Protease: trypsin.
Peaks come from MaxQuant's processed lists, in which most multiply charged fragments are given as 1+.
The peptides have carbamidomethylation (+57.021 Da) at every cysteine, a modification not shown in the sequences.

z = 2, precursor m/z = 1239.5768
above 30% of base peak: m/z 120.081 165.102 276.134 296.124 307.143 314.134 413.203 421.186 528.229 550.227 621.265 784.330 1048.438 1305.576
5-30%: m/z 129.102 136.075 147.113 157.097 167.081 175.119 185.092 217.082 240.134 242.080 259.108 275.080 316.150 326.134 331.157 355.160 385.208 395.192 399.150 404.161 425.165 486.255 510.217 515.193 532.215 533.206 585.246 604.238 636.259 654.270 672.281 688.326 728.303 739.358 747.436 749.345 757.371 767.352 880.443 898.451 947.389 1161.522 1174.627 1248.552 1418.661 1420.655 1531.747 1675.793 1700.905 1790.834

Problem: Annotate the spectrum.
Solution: 147.113 (y1 +K), 307.143 (y2 +C), 421.186 (y3 +N), 550.227 (y4 +E), 621.265 (y5 +A), 784.330 (y6 +Y), 947.389 (y7 +Y), 1048.438 (y8 +T), 1161.522 (y9 +I), 1248.552 (y10 +S), 1305.576 (y11 +G), 1418.661 (y12 +L), 1675.793 (y15 +GSL), 1790.834 (y16 +D), 276.134 (b2 +FQ), 688.326 (b6), 1531.747 (b15), 129.102 (y1-18), 404.161 (y3-17), 532.215 (y4-18), 533.206 (y4-17), 604.238 (y5-17), 757.371 (y13-18^2), 259.108 (b2-17), 157.097 (int PS-28), 167.081 (int PS-18), 185.092 (int PS), 217.082 (int SE), 275.080 (int NC), 296.124 (int PSE-18), 314.134 (int PSE), 316.150 (int SEV), 413.203 (int PSEV), 528.229 (int PSEVD), 120.081 (imm(F)), 136.075 (imm(Y))

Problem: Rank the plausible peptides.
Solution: FQPSEVDGSLLGSITYYAENCK - very strong, 99%

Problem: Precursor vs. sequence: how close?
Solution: That is an error of -1.2 ppm, since the calculated m/z is 1239.5783.

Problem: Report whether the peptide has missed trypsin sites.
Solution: None.